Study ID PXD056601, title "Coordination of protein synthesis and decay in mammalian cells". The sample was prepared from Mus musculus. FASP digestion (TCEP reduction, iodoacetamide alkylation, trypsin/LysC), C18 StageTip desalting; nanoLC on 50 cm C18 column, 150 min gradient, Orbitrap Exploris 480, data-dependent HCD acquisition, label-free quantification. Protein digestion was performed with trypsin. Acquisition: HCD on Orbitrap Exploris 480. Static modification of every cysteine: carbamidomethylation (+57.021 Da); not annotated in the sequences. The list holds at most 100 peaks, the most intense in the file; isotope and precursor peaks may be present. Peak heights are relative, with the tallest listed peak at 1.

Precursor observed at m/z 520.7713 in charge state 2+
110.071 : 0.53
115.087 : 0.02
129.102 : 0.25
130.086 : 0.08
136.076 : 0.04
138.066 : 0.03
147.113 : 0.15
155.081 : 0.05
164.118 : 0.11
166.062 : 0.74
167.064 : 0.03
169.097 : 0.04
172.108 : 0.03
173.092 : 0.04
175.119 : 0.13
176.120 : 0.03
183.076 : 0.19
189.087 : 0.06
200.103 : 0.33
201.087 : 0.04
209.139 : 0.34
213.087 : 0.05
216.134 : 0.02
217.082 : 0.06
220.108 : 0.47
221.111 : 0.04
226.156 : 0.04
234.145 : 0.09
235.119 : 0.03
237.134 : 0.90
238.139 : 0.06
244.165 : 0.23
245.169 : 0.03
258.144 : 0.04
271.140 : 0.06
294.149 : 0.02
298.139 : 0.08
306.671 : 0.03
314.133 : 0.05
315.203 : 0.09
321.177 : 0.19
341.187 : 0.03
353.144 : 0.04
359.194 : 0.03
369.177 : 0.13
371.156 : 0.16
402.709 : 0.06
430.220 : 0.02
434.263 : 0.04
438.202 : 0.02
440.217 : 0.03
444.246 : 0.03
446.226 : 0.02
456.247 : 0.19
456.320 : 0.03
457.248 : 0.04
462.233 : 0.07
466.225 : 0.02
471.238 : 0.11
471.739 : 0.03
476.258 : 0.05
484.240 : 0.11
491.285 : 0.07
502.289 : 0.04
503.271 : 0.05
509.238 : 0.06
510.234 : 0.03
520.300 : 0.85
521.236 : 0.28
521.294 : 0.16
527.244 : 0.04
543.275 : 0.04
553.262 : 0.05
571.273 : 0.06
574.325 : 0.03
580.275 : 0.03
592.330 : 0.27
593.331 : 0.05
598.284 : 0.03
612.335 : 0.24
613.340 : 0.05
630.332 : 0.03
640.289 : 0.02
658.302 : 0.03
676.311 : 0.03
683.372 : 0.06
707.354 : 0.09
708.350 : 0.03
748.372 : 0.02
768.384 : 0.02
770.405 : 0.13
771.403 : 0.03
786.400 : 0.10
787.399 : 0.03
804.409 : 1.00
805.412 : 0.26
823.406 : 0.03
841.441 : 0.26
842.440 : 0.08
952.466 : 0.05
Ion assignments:
b2 200.103
y9 841.441
y1-H2O 129.102
y6 612.335
y2 244.165
b2-NH3 183.076
y1 147.113
y8 770.405
APAQ[Deamidated] internal 369.177
y3 315.203
y9 isotope 842.440
y1-NH3 130.086
PAQ[Deamidated] internal 298.139
y7 683.372
b6-NH3 509.238
b3 271.140
y10-NH3 952.466
y6 isotope 613.340
y5++ 258.144
y2-H2O 226.156
a2 172.108
y6++ 306.671
b7-NH3 580.275
y8 isotope 771.403
y2 isotope 245.169
y4 444.246
Peptide call: AQASAPAQ[Deamidated]APK - 0.98
Matched intensity: 24%
Bonds covered: 9 of 10
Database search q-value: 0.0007